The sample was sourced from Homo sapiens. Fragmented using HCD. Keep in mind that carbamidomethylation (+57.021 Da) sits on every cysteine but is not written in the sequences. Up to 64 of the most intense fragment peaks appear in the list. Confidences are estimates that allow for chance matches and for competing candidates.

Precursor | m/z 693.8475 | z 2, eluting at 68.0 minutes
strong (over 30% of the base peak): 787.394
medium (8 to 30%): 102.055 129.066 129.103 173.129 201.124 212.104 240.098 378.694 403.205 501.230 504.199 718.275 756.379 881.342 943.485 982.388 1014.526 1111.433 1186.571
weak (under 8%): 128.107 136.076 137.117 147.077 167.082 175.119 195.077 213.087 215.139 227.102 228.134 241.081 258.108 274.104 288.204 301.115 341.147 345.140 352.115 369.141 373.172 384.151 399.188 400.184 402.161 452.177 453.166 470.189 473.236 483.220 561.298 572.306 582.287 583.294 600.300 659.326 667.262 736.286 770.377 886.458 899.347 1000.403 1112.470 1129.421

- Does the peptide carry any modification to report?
  Negative.

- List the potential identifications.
  1. VTGDAGVPESGEIR (secure, 99%)

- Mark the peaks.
  102.055 immonium E, 173.129 a2, 175.119 y1, 201.124 b2, 228.134 AGV internal, 274.104 TGD internal, 288.204 y2, 301.115 GDAG internal, 345.140 TGDA internal, 373.172 b4, 473.236 a6, 483.220 b6-H2O, 501.230 b6, 561.298 y5, 572.306 a7, 582.287 b7-H2O, 600.300 b7, 787.394 y7, 886.458 y8, 943.485 y9, 1014.526 y10, 1186.571 y12